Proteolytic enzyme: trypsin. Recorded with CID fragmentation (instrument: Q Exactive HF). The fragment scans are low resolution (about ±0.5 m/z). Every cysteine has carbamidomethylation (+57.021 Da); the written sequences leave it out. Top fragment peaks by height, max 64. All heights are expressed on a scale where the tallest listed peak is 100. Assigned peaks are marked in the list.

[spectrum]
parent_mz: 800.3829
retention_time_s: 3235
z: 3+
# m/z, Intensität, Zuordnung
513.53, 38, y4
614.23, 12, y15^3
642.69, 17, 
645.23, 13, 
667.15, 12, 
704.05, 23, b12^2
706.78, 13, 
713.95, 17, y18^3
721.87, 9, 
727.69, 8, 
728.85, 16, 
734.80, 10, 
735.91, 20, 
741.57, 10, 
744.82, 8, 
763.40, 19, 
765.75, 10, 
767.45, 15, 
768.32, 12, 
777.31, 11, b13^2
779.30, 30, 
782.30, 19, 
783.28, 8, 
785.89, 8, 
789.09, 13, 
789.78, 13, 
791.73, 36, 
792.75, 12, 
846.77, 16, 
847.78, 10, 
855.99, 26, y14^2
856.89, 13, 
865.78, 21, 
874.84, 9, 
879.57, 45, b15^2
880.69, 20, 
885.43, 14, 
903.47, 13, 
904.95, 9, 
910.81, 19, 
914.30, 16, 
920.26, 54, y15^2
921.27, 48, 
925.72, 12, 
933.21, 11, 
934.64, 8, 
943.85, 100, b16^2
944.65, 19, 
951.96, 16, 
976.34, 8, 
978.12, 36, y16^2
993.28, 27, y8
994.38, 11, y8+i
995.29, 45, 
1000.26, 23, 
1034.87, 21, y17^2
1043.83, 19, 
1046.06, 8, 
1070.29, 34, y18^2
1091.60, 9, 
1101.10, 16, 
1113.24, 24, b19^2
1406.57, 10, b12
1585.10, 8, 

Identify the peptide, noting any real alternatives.
FLALDEADRM[Oxidation]LDM[Oxidation]GFEPQIR
Posterior probability: 99%

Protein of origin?
DEAD-box ATP-dependent RNA helicase 37 (RH37, Q84W89), residues 314 to 333; it is shared, with other genes numbering 5.

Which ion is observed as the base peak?
The ion b16^2 accounts for m/z 943.85: the first 16 residues (FLALDEADRMLDMGFE), charge 2+.

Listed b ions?
b12, b13, b15, b16 and b19.